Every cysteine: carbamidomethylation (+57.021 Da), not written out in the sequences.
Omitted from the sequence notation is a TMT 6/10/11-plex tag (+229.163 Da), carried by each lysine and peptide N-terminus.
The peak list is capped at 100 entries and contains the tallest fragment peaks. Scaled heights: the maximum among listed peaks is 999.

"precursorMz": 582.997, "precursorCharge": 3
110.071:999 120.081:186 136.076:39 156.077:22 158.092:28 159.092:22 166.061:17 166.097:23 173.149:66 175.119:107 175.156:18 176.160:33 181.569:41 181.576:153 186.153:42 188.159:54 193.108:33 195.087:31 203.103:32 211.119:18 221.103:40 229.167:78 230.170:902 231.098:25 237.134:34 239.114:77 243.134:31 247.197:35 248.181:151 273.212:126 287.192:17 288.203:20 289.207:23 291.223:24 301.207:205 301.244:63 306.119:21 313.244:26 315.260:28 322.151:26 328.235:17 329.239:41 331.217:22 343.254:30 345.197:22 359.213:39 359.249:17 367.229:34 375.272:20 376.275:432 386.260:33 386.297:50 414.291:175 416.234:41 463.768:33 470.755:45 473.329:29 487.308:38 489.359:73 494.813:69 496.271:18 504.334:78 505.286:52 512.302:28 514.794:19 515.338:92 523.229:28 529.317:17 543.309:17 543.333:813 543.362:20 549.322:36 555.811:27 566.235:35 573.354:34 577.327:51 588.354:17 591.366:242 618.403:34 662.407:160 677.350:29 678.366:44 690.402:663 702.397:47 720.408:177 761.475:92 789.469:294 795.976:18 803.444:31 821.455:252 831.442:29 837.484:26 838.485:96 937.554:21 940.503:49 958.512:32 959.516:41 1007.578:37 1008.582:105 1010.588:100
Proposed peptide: ALEFVHTESQK
P(correct): 99%
Mods: only the fixed ones
Theoretical neutral mass: 1745.9718 Da
From protein: Golgb1 protein (Golgb1, B2RWW2)
Protein positions: 2032-2042
Protein's organism: Mus musculus
Neutral mass: 1745.969 Da
Peaks accounted for:
| m/z | ion |
|---|---|
| 110.071 | immonium H |
| 230.170 | intact tag |
| 543.333 | b3 |
| 690.402 | b4 |
| 376.275 | y1 |
| 789.469 | b5 |
| 821.455 | y5 |
| 591.366 | y3 |
| 301.207 | b1 |
| 120.081 | immonium F |
| 720.408 | y4 |
| 414.291 | b2 |
| 662.407 | a4 |
| 273.212 | a1 |
| 515.338 | a3 |
| 761.475 | a5 |
| 504.334 | y2 |
| 239.114 | internal HT |
| 505.286 | b7-H2O++ |
| 577.327 | p-NH3+++ |
| 386.297 | a2 |
| 940.503 | y6-H2O |
| 702.397 | y4-H2O |
| 470.755 | y6-H2O++ |
| 221.103 | internal HT-H2O |
| 487.308 | y2-NH3 |
| 237.134 | internal VH |
| 573.354 | y3-H2O |
| 463.768 | b6++ |
| 958.512 | y6 |
| 203.103 | internal TE-CO |
| 243.134 | internal LE |
| 803.444 | y5-H2O |
| 677.350 | b10-H2O++ |
| 231.098 | internal TE |
| 211.119 | internal HT-CO |
| 359.249 | y1-NH3 |

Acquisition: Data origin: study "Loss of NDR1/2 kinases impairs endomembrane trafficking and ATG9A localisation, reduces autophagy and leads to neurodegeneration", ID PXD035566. Sample organism: Mus musculus. Proteolytic enzyme: trypsin. Peptides were fragmented with HCD and the spectra were recorded on Orbitrap Eclipse.